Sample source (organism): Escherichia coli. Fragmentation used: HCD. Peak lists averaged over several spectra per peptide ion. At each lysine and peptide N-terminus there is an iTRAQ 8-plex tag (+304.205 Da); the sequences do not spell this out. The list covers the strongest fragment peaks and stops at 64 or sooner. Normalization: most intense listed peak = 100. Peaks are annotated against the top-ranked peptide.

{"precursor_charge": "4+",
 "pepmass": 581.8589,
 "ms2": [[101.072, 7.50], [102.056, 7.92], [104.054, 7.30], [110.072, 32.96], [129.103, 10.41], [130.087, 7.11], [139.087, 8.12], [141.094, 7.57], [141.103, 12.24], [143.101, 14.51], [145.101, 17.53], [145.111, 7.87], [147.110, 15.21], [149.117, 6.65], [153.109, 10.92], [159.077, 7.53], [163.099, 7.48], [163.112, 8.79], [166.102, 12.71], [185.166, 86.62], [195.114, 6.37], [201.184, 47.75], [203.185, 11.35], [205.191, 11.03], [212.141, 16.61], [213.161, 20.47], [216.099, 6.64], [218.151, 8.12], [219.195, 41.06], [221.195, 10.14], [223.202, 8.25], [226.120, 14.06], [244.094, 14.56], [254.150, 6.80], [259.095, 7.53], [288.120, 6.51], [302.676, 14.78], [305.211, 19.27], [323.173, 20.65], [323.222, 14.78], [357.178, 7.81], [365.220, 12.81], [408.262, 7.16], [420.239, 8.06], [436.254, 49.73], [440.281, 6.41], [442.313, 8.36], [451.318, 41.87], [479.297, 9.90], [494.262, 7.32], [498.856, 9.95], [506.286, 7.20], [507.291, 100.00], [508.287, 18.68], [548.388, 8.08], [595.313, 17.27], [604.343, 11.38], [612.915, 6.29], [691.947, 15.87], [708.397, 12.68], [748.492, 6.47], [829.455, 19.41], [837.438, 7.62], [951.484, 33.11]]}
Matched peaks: b2 = 507.29 | b1 = 436.25 | y1 = 451.32 | int PPQ = 323.17 | b5 = 829.46 | tag ion = 305.21 | b2 iso1 = 508.29 | y7^2 = 691.95 | b3 = 604.34 | y3^2 = 498.86 | a2 = 479.30 | y2^2 = 442.31 | y4^2 = 548.39 | imm E = 102.06 | imm Q = 101.07 | imm M = 104.05 | a1 = 408.26 | int SAE = 288.12 | y8^2 = 748.49 | y5^2 = 612.92
Suggested sequence: MAPPQISAEVLKK
Conf.: 0.99
Other possibilities: none
Modified residues: only the fixed ones; Monoisotopic mass: 2323.4066 Da; Matched intensity: 37%; Backbone bonds with an ion: 10 of 12; Order not shown by the fragments: P4-Q5, S7-A8